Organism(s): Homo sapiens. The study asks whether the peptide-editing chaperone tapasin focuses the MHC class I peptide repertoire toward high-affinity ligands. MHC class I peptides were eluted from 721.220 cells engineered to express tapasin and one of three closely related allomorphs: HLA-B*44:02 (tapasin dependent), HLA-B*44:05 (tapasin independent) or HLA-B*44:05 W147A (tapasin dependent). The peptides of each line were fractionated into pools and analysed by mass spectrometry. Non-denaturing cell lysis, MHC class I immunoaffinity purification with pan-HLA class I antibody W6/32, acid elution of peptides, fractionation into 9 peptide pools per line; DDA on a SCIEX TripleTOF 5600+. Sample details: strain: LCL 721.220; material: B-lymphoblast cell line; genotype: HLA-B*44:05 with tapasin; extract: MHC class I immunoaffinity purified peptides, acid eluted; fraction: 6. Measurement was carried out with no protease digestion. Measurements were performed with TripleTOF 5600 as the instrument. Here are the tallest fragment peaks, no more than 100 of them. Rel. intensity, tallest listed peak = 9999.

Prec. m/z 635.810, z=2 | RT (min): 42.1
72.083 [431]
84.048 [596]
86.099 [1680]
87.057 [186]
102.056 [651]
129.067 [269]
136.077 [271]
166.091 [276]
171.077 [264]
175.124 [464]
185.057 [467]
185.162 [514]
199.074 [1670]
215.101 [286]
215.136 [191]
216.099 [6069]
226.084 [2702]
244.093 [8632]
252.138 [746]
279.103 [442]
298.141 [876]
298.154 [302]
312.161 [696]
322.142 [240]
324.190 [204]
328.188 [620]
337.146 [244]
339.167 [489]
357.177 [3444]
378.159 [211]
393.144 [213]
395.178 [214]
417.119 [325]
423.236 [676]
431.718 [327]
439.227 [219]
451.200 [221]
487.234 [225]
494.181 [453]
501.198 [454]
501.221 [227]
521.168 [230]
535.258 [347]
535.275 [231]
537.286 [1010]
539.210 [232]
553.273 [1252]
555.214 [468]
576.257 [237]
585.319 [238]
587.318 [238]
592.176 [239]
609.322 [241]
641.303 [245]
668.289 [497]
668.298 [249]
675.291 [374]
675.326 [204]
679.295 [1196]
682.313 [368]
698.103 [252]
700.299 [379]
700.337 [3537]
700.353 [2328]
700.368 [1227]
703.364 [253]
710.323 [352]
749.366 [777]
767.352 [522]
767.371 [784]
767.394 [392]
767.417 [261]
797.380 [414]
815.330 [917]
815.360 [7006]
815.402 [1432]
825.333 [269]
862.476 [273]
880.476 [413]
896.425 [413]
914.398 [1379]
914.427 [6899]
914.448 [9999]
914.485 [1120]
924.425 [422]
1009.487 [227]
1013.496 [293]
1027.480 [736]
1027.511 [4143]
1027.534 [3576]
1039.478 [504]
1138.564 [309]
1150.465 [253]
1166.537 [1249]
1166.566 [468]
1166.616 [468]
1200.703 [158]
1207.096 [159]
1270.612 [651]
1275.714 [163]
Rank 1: NEIVDYNTRF (high)
Chemical formula: C56H83N15O19
Monoisotopic mass: 1269.5990 Da
Explained intensity: 51%
Bonds covered: 7 of 9
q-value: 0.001
Observed mass: 1269.605 Da
Order taken from the database: N1-E2, T8-R9
Ions assigned: 72.083 = imm. V, 86.099 = imm. L/I, 87.057 = a1+, 102.056 = imm. E, 136.077 = imm. Y, 215.101 = VD internal, 216.099 = a2+, 226.084 = b2-H2O+, 244.093 = b2+, 328.188 = IVD internal, 339.167 = b3-H2O+, 357.177 = b3+, 423.236 = y3+, 439.227 = b4-NH3+, 537.286 = y4+, 553.273 = b9++, 700.337 = y5+, 815.360 = y6+, 896.425 = y7-H2O+, 914.427 = y7+, 1027.511 = y8+, 1138.564 = y9-H2O+, 1270.612 = prec+